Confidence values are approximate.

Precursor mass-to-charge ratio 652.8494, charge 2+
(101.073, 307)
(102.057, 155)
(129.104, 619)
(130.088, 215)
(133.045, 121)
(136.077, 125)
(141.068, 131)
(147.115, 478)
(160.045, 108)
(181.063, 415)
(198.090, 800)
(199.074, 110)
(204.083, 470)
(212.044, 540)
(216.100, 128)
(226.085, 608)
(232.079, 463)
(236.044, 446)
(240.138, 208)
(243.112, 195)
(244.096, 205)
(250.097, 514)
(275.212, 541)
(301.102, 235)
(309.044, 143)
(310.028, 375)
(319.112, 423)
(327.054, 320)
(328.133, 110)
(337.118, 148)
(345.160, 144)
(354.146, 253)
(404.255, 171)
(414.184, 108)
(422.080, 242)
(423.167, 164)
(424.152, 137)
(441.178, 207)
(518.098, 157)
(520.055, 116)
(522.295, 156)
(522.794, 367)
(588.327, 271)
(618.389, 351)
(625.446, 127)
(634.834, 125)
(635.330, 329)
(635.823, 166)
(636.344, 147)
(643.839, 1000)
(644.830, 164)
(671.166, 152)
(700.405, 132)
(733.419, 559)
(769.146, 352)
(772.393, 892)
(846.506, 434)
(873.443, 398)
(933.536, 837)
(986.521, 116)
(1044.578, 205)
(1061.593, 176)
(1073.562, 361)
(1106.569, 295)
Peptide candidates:
1. ENQSLDTIEKK | 0.99
Chemical formula: C54H93N15O22
Explained intensity: 42%
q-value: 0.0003
From protein: GTP diphosphokinase (RAK27_05020, A0AAW9JR63)
Protein positions: 564-574
Protein's organism: Carnobacterium maltaromaticum
Order not fixed by the main ion series: T7-I8
Peak annotations:
- 101.07: imm Q
- 102.06: a1
- 129.10: y1-H2O
- 130.09: y1-NH3
- 147.12: y1
- 216.10: a2
- 226.09: b2-H2O
- 244.10: b2
- 275.21: y2
- 354.15: b3-H2O
- 404.26: y3
- 441.18: b4-H2O
- 522.30: y9-H2O++
- 522.79: y9-NH3++
- 588.33: y10++
- 618.39: y5
- 643.84: precursor-H2O++
- 733.42: y6
- 846.51: y7
- 933.54: y8
- 1044.58: y9-NH3
- 1061.59: y9
Probably mixed in: C[Carbamidomethyl]ASLTPAEQAEK (2+), giving b2 232.08, b3 319.11, y7 772.39, y8 873.44, y10 1073.56

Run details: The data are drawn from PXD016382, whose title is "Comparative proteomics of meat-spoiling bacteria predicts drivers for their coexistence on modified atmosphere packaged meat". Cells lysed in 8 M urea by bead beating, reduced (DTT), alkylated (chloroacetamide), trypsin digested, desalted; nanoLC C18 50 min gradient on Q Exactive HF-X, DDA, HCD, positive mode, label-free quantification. Experimental condition: material: bacterial cells; medium: meat simulation medium; time: exponential growth phase. Proteolysis was carried out with trypsin. The mass spectrometer used was Q Exactive HF-X, with HCD as the fragmentation method.